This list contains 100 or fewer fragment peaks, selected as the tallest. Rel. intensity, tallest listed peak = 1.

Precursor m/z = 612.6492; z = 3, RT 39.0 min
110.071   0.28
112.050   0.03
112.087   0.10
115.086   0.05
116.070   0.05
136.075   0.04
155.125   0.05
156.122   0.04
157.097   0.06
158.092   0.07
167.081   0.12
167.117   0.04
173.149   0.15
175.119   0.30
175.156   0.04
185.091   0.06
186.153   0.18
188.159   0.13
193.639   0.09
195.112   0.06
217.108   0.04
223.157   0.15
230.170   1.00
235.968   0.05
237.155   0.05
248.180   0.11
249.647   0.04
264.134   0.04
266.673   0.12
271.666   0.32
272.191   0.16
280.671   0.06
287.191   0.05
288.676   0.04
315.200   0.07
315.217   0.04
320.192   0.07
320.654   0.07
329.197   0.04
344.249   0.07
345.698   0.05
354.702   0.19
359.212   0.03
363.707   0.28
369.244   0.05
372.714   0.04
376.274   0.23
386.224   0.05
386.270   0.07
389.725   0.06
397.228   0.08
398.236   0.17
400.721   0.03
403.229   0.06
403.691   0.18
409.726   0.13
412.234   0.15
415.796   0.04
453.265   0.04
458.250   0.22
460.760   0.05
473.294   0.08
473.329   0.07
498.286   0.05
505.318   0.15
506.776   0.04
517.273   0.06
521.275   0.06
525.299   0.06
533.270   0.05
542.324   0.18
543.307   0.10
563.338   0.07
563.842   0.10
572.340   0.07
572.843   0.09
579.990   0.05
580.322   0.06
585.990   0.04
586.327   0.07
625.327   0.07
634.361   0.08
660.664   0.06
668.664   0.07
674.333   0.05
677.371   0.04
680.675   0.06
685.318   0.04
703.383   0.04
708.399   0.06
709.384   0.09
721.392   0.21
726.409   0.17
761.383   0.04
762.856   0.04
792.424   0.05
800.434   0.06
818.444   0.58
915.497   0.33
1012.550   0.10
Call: (+229.16)-RSS(+79.97)PSPPPSEEK(+229.16)
Confidence: fair, 70%
Also possible: (+229.16)-RSSPS(+79.97)PPPSEEK(+229.16) (speculative, 25%)
Same sequence; the site is what is uncertain.
Assigned peaks for the leading candidate: 376.27 y1 | 505.32 y2 | 634.36 y3 | 721.39 y4 | 818.44 y5 | 409.73 y5^2+ | 915.50 y6 | 458.25 y6^2+ | 1012.55 y7 | 506.78 y7^2+ | 386.27 b1 | 193.64 b1^2+ | 237.16 b2^2+ | 320.65 b3^2+ | 703.38 y4-H2O | 800.43 y5-H2O | 400.72 y5-H2O^2+ | 542.32 b3-H3PO4 | 271.67 b3-H3PO4^2+ | 320.19 b4-H3PO4^2+ | 726.41 b5-H3PO4 | 363.71 b5-H3PO4^2+ | 403.69 b5-H2O^2+ | 412.23 b6-H3PO4^2+ | 460.76 b7-H3PO4^2+ | 579.99 precursor-H3PO4^3+ | 112.09 Imm-R-NH3 | 230.17 tag ion | 580.32 precursor-H3PO4^3+ isotope

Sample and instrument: In terms of species, the sample is from Homo sapiens. Recorded for this sample: strain: HuCCT1; material: biliary tract cancer cells; extract: IMAC phosphopeptide enrichment. Digestion of the proteins employed trypsin. The experiment used Q Exactive as its mass spectrometer.